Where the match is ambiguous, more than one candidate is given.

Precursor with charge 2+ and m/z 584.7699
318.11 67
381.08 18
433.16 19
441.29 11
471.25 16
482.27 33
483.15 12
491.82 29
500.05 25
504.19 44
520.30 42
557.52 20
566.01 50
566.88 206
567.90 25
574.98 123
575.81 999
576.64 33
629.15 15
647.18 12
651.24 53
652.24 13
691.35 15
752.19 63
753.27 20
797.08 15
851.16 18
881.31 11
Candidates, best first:
1. EGTETFADHR[Label:13C(6)] (99%)
Elemental formula: C42[13C]6H71N15O19
Monoisotopic mass: 1167.5252 Da
Matched intensity: 69%
Protein's organism: Homo sapiens
Order not fixed by the main ion series: T3-E4, H9-R10
Annotated peaks:
318.11 y(2)
433.16 y(3)
491.82 y(8)²⁺
500.05 b(5)-H2O
504.19 y(4)
520.30 y(9)²⁺
575.81 p-H2O²⁺
647.18 b(6)-H2O
651.24 y(5)
652.24 y(5) isotope
752.19 y(6)
753.27 y(6) isotope

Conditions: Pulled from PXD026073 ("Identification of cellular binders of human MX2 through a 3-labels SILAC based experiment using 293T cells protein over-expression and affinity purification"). Sample origin: Homo sapiens. The proteins underwent trypsin digestion. Tandem mass spectra were obtained on LTQ Orbitrap Velos. Expect fragment mass errors of up to 0.5 m/z.